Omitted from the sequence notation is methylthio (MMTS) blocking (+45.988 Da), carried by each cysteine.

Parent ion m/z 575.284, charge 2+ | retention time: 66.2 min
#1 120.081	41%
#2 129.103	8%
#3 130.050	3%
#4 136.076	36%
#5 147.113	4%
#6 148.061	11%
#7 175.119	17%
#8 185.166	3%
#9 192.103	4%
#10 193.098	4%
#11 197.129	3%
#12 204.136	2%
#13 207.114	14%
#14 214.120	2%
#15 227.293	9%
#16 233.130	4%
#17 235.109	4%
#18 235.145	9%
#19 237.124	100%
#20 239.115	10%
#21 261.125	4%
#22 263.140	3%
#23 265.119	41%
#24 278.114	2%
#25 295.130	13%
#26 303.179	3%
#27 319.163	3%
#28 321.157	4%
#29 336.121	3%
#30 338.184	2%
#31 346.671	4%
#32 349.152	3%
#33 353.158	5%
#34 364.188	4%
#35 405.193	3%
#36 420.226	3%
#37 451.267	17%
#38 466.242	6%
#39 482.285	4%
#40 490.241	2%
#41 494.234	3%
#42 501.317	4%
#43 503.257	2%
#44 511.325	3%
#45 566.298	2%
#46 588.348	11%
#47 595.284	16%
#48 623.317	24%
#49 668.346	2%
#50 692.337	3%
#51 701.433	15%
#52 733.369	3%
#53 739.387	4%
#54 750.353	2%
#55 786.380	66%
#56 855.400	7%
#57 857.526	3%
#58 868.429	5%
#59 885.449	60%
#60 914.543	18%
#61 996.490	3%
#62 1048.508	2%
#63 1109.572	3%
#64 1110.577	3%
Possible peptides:
  TYVYGDLYR (prob. 99%)
Mods: none; Elemental formula: C54H76N12O16; Bonds covered: 8 of 8; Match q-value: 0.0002
Peak assignments:
175.12	y1
338.18	y2
451.27	y3
566.30	y4
623.32	y5
786.38	y6
885.45	y7
1048.51	y8
265.12	b2
364.19	b3
321.16	y2-NH3
868.43	y7-NH3
237.12	a2
235.15	internal YV-CO
263.14	internal YV
336.12	internal YGD
136.08	immonium Y

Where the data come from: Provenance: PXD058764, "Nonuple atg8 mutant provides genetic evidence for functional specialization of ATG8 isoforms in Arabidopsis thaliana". Material from Arabidopsis thaliana was analysed. Sample details: strain: Col-0; material: seedlings, 7-day-old; extract: streptavidin pull-down of biotinylated proteins, on-bead trypsin digest. The protease here was trypsin. MS/MS on Orbitrap Exploris 480, fragmentation by HCD.